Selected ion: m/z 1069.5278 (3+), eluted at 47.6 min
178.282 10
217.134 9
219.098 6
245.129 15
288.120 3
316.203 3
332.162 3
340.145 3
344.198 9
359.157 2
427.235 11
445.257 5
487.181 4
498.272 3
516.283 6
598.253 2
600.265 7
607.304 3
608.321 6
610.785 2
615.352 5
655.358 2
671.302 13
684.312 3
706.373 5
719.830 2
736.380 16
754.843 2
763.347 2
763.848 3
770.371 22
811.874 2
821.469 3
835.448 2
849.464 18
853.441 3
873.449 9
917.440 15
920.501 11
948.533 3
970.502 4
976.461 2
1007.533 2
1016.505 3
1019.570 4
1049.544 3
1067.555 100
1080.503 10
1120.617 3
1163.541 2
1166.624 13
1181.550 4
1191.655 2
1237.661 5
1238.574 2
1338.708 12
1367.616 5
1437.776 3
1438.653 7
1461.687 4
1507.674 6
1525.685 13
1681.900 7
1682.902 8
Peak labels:
- 219.098: y(2)
- 873.449: y(7)
- 970.502: y(8)
- 1067.555: y(9)
- 1166.624: y(10)
- 1237.661: y(11)
- 1338.708: y(12)
- 1437.776: y(13)
- 1681.900: y(15)
- 340.145: b(3)
- 487.181: b(4)
- 600.265: b(5)
- 671.302: b(6)
- 770.371: b(7)
- 917.440: b(8)
- 1080.503: b(9)
- 1181.550: b(10)
- 1238.574: b(11)
- 1367.616: b(12)
- 684.312: b(12)++
- 1438.653: b(13)
- 719.830: b(13)++
- 1525.685: b(14)
- 763.347: b(14)++
- 811.874: b(15)++
- 1049.544: y(9)-H2O
- 607.304: b(6)-CH4SO
- 706.373: b(7)-CH4SO
- 853.441: b(8)-CH4SO
- 1016.505: b(9)-CH4SO
- 1163.541: b(10)-H2O
- 610.785: b(11)-H2O++
- 1461.687: b(14)-CH4SO
- 1507.674: b(14)-H2O
- 976.461: b(18)-H2O++
- 217.134: int PF-CO
- 245.129: int PF
- 288.120: int TGE
- 332.162: int SPF
- 344.198: int PFV
- 359.157: int TGEA
- 445.257: int PPHL
- 516.283: int PFVTA
- 608.321: int PPHLY
- 615.352: int PFVTAV
- 736.380: int PPHLYQ
- 763.848: b(14)++ M+1
- 1682.902: y(15) M+1
Proposed peptide: AMHM[Oxidation]LAVFYTGEASPFVTAVPPHLYQIAE
Certainty: 90%
Other possibilities: AM[Oxidation]HMLAVFYTGEASPFVTAVPPHLYQIAE (confidence 10%)
Mods: oxidation on M4
Monoisotopic mass: 3205.5617 Da
Error: -0.0 ppm
Intensity explained: 83%
Backbone bonds with an ion: 21 of 28
Order taken from the database: A1-H3, H23-I27, A28-E29

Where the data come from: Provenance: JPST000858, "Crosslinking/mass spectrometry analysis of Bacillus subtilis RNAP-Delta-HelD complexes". Sample conditions: organism: Bacillus subtilis; material: purified RNA polymerase complex; genotype: RNAP from helD and rpoE (delta) deletion strain; treatment: delta and HelD added; extract: SEC-enriched crosslinked peptides; fraction: SEC fraction 5. Proteins were cut into peptides with trypsin. Data acquired on Orbitrap Fusion Lumos.